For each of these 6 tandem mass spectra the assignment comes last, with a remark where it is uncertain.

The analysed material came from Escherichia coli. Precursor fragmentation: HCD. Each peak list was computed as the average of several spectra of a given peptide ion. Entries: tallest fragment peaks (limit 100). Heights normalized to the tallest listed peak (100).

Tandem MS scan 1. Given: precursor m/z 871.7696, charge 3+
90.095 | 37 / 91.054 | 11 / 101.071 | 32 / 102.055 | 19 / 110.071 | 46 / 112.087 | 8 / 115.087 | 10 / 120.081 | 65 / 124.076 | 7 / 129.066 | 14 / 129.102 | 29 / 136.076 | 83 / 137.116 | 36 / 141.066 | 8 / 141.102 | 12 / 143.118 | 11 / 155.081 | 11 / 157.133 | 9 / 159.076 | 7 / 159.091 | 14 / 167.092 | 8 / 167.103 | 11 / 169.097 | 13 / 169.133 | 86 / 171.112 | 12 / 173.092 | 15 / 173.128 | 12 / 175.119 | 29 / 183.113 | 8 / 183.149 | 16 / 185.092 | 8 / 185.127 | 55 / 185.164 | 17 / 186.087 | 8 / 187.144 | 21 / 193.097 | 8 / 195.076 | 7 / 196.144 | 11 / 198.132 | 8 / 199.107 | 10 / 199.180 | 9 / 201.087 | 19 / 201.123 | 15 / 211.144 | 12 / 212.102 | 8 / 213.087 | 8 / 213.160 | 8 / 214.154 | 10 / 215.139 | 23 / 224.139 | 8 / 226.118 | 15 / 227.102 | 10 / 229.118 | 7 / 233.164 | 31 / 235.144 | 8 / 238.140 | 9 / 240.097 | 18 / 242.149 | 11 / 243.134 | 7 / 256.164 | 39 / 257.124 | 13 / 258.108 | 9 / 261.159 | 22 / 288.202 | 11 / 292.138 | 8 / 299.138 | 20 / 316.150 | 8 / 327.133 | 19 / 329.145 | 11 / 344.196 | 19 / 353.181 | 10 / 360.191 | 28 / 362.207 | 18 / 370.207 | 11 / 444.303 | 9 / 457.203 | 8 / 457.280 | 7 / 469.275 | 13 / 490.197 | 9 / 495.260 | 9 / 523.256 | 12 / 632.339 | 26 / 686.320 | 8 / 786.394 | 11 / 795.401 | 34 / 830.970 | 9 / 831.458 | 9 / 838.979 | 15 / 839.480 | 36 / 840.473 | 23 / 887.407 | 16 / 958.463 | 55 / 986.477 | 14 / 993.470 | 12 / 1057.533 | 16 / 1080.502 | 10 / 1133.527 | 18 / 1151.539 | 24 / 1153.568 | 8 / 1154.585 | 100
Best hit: AEQQLDK[Carbamidomethyl]D[Carbamidomethyl]SAIVPVYYYVNAR[Carbamidomethyl] (prob. 25%) / AEQQLD[Carbamidomethyl]K[Carbamidomethyl]DSAIVPVYYYVNAR[Carbamidomethyl] (prob. 25%) / AEQQLD[Carbamidomethyl]KD[Carbamidomethyl]SAIVPVYYYVNAR[Carbamidomethyl] (prob. 5%)
Ions assigned for the first candidate:
- imm(Q), 101.071
- imm(E), 102.055
- imm(Y), 136.076
- a2, 173.092
- b2, 201.087
- b3, 329.145
- b4, 457.203
- y13^2+, 786.394

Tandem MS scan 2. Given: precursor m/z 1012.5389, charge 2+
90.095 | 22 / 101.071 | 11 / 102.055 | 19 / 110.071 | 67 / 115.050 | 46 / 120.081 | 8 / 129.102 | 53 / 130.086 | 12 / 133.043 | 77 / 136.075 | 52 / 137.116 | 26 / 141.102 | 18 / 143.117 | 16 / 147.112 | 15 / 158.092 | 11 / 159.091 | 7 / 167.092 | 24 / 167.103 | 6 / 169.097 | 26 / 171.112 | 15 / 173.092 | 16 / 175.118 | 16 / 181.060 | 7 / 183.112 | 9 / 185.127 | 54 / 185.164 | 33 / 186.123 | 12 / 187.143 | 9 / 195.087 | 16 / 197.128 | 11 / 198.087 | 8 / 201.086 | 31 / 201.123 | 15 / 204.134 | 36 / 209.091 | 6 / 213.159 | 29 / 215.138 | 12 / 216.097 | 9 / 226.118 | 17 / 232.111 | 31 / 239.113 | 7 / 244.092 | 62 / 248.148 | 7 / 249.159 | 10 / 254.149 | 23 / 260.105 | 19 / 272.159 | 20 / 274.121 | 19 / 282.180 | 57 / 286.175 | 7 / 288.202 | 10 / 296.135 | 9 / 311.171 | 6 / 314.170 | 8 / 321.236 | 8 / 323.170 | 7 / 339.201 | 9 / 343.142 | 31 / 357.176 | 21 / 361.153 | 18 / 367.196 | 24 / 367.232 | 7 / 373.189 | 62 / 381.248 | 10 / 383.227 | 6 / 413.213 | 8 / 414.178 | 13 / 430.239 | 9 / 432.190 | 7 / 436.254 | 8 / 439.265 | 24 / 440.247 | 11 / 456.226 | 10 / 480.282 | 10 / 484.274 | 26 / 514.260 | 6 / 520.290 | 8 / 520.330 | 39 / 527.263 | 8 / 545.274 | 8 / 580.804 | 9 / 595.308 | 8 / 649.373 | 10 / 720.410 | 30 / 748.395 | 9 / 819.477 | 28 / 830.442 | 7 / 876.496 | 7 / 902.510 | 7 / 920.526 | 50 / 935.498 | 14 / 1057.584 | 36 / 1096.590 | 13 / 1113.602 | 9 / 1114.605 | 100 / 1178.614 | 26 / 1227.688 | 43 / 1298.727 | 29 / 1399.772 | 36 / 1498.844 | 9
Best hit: VLC[Carbamidomethyl]VTALGH[Carbamidomethyl]TVAEAQK[Carbamidomethyl]R[Carbamidomethyl] (prob. 40%) / VLC[Carbamidomethyl]VTALGHTVAE[Carbamidomethyl]AQK[Carbamidomethyl]R[Carbamidomethyl] (prob. 10%) / VLC[Carbamidomethyl]VTALGH[Carbamidomethyl]TVAE[Carbamidomethyl]AQKR[Carbamidomethyl] (prob. 10%)
Ions assigned for the first candidate:
- imm(Q), 101.071
- imm(E), 102.055
- imm(H), 110.071
- imm(C(cam)), 133.043
- a2, 185.164
- b2, 213.159
- b3, 373.189

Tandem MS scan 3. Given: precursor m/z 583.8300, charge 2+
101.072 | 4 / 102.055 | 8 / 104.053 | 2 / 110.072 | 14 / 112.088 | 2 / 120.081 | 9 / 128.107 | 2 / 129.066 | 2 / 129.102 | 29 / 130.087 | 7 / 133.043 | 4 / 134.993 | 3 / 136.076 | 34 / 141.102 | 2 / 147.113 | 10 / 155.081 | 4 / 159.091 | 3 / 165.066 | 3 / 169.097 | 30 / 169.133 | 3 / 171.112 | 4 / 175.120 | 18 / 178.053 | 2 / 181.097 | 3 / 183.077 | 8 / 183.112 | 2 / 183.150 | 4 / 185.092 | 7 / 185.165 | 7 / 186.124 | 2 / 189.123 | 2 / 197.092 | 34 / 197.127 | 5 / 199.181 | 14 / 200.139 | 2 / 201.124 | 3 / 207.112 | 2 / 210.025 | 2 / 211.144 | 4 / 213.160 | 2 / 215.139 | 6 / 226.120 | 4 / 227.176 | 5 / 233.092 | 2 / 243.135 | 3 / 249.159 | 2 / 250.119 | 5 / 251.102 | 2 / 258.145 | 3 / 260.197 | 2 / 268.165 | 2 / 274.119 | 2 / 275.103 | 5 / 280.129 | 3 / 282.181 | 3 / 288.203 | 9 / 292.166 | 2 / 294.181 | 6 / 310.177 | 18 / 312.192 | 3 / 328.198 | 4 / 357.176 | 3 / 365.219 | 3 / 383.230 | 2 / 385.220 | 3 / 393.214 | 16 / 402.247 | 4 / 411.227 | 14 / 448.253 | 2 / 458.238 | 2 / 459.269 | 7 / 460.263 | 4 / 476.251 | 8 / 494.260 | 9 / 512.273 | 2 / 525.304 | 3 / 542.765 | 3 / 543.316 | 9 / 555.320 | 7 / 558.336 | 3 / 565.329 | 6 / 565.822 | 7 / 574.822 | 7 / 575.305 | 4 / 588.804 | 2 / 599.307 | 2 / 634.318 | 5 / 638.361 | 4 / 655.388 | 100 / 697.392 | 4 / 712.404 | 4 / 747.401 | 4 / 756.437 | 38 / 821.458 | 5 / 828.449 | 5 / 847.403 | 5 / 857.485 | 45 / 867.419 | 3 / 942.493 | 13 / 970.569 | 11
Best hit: [Acetyl]-GPLTTPVGGGIR (prob. 99%)
Chemical formula: C51H87N15O16
Order not shown by the fragments: G1-P2
Ions assigned:
- imm(R-17), 112.088
- a2, 169.097
- internal PV-28, 169.133
- internal GI, 171.112
- y1, 175.120
- internal PL-28, 183.150
- b2, 197.092
- internal PV, 197.127
- internal PL, 211.144
- internal LT, 215.139
- a3, 282.181
- y2, 288.203
- b3-18, 292.166
- internal PLT-18, 294.181
- b3, 310.177
- internal PLT, 312.192
- y7^2+, 328.198
- a4, 383.230
- y4-17, 385.220
- b4-18, 393.214
- y4, 402.247
- b4, 411.227
- y5, 459.269
- b5-18, 494.260
- b5, 512.273
- y11-18^2+, 525.304
- y6, 558.336
- parent-18^2+, 574.822
- y7-17, 638.361
- y7, 655.388
- b8-18, 747.401
- y8, 756.437
- y9, 857.485
- y10, 970.569

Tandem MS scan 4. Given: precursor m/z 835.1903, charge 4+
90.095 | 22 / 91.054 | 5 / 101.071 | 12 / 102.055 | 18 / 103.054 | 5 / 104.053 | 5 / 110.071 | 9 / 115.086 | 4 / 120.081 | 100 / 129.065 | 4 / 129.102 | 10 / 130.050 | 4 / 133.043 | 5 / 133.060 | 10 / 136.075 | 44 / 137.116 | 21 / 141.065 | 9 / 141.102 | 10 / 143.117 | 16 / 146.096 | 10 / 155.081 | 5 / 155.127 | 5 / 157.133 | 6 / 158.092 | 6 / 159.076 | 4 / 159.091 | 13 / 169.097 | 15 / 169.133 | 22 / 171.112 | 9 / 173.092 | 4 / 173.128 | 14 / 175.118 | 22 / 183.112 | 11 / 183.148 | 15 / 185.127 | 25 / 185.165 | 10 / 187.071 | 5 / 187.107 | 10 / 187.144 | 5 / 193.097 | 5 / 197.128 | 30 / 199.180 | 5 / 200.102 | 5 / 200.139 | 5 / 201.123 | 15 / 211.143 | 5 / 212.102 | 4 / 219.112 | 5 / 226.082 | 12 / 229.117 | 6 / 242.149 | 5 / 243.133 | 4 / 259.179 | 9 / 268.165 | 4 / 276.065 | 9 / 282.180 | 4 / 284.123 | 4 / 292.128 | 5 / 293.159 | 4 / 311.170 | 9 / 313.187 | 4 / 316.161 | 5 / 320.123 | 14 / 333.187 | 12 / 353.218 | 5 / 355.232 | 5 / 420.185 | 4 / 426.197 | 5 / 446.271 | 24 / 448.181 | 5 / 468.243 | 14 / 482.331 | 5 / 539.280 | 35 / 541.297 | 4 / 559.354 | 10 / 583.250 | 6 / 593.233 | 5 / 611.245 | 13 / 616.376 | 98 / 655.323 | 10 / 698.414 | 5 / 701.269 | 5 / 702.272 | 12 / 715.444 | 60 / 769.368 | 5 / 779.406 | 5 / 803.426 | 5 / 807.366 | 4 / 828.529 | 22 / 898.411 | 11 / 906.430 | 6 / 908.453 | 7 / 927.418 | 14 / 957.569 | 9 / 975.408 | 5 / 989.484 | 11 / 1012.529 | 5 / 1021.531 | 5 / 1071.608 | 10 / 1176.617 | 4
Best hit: EVK[Label:13C(6)15N(2)]ELTER[Label:13C(6)15N(4)]NGFAGYPVVTEENELVGIITGR (prob. 90%)
Chemical formula: C134[13C]12H235N33[15N]6O49
Order not shown by the fragments: E1-V2, K3-E20, T28-G29
Ions assigned:
- internal AG-28, 101.071
- a1, 102.055
- imm(F), 120.081
- internal AG, 129.065
- imm(Y), 136.075
- internal TG-18, 141.065
- internal GI-28, 143.117
- y1-17, 158.092
- internal TG, 159.076
- internal PV-28, 169.133
- internal GI, 171.112
- y1, 175.118
- internal PV, 197.128
- a2, 201.123
- internal FA, 219.112
- b2, 229.117
- internal EL, 243.133
- internal AGY, 292.128
- y3-17, 316.161
- y3, 333.187
- y4, 446.271
- y5, 559.354
- y6, 616.376
- internal PVVTEE, 655.323
- y7-17, 698.414
- y7, 715.444
- y8, 828.529
- y9, 957.569
- y10, 1071.608

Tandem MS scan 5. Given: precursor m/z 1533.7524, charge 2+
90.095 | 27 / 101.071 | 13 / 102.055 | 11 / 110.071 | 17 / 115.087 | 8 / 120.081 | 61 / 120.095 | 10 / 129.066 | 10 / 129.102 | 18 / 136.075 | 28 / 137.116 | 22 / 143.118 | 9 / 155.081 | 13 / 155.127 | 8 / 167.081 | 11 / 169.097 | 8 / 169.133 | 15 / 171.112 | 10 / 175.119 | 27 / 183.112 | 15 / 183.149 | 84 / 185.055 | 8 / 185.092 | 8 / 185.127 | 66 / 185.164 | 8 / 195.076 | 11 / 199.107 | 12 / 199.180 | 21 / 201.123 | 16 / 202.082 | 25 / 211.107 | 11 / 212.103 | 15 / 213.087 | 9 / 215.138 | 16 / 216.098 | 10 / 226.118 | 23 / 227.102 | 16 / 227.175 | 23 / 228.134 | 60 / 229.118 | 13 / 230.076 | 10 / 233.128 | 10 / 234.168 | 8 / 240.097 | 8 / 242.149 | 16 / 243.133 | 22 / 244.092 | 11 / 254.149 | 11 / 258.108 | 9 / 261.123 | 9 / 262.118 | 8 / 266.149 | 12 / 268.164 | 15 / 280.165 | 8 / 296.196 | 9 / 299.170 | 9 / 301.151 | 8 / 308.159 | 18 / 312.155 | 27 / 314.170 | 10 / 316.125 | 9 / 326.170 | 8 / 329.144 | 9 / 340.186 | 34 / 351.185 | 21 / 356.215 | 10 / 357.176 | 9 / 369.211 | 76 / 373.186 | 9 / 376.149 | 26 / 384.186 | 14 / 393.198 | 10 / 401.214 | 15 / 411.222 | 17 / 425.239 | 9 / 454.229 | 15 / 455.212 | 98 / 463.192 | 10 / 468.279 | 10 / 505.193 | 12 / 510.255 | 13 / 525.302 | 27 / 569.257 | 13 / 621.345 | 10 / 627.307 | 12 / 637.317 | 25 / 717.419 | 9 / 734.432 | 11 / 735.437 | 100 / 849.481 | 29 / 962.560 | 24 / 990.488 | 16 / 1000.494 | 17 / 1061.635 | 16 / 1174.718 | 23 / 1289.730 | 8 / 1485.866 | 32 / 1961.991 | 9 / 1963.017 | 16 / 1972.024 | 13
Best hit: IN[Deamidated]PIEDMPYDEN[Deamidated]GTPVDIVLNPLGVPSR (prob. 25%) / INPIEDMPYDEN[Deamidated]GTPVDIVLN[Deamidated]PLGVPSR (prob. 25%) / IN[Deamidated]PIEDMPYDENGTPVDIVLN[Deamidated]PLGVPSR (prob. 10%)
Ions assigned for the first candidate:
- imm(E), 102.055
- imm(Y), 136.075
- y1, 175.119
- a2, 201.123
- b2-18, 211.107
- b2, 229.118
- b3-18, 308.159
- b3, 326.170

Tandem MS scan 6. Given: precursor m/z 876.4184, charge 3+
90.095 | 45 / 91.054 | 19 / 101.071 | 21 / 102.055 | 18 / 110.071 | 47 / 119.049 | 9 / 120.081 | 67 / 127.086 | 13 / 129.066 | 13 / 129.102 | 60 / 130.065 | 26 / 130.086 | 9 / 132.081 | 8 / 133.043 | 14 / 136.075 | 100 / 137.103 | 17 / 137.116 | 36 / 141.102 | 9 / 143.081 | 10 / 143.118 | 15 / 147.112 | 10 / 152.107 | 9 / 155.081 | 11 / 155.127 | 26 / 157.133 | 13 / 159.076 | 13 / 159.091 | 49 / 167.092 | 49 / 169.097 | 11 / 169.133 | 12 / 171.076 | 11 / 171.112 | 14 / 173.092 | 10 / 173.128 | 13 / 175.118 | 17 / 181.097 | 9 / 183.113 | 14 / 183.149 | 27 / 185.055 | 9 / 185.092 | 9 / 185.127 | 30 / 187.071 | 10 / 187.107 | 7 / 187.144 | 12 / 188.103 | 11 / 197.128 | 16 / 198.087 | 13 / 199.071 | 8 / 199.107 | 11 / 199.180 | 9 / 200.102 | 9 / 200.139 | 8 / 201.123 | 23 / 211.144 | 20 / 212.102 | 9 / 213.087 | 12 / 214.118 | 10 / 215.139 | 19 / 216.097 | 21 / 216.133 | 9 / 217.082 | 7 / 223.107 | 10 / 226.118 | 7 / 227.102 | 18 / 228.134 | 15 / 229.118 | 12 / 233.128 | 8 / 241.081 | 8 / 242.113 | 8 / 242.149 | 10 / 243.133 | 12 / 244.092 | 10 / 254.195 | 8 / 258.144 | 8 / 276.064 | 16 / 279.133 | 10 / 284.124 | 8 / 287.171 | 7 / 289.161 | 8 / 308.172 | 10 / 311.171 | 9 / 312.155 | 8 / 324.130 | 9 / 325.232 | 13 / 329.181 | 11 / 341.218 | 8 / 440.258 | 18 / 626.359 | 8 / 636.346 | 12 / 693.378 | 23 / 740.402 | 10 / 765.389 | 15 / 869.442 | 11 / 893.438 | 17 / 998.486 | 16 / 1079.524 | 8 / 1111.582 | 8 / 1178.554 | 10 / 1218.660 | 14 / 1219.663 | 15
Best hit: NTLLH[Carbamidomethyl]EQWC[Carbamidomethyl]D[Carbamidomethyl]LLEENSVDAVK (prob. 20%) / NTLLH[Carbamidomethyl]EQWC[Carbamidomethyl]DLLE[Carbamidomethyl]ENSVDAVK (prob. 20%) / NTLLH[Carbamidomethyl]EQWC[Carbamidomethyl]DLLEE[Carbamidomethyl]NSVDAVK (prob. 20%) / NTLLH[Carbamidomethyl]EQWC[Carbamidomethyl]DLLEENSVD[Carbamidomethyl]AVK (prob. 20%)
Ions assigned for the first candidate:
- imm(Q), 101.071
- imm(E), 102.055
- imm(H), 110.071
- y1-18, 129.102
- y1-17, 130.086
- imm(C(cam)), 133.043
- y1, 147.112
- imm(W), 159.091
- a2, 188.103
- b2-18, 198.087
- b2-17, 199.071
- b2, 216.097
- b3-18, 311.171
- b3-17, 312.155
- b3, 329.181
- b5, 636.346
- b6, 765.389
- b7, 893.438
- b8, 1079.524